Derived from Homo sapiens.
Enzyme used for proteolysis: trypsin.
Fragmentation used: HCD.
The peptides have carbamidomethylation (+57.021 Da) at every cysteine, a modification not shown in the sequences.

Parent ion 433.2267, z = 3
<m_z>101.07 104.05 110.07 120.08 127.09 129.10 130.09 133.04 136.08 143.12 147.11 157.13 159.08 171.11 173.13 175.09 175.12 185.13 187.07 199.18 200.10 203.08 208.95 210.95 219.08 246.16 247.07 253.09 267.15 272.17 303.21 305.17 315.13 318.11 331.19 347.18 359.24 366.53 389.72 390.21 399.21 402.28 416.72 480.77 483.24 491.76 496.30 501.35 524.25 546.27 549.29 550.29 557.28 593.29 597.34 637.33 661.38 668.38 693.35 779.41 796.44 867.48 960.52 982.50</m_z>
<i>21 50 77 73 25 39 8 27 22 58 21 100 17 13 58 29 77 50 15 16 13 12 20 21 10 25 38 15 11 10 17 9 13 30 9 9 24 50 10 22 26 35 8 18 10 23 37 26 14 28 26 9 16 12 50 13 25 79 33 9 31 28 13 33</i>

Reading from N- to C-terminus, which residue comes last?
Arginine, written R.

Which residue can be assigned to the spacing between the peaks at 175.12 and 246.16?
Taking the difference yields 71.04, in agreement with alanine (A), residue mass 71.04.

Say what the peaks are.
175.12 y(1) +R
246.16 y(2) +A
359.24 y(3) +L
496.30 y(4) +H
597.34 y(5) +T
668.38 y(6) +A
796.44 y(7) +Q
867.48 y(8) +A
982.50 y(9) +D
491.76 y(9)^2+
557.28 y(10)^2+ +M
185.13 b(2) +LA
779.41 y(7)-17
389.72 y(7)-18^2+
390.21 y(7)-17^2+
483.24 y(9)-17^2+
157.13 a(2)
159.08 internal DA-28
175.09 internal AM-28
187.07 internal DA
200.10 internal AQ
203.08 internal AM
219.08 internal MD-28
247.07 internal MD
315.13 internal DAQ
318.11 internal AMD
101.07 imm(Q)
104.05 imm(M)
110.07 imm(H)

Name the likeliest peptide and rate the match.
1. LAMDAQATHLAR (high, 99%)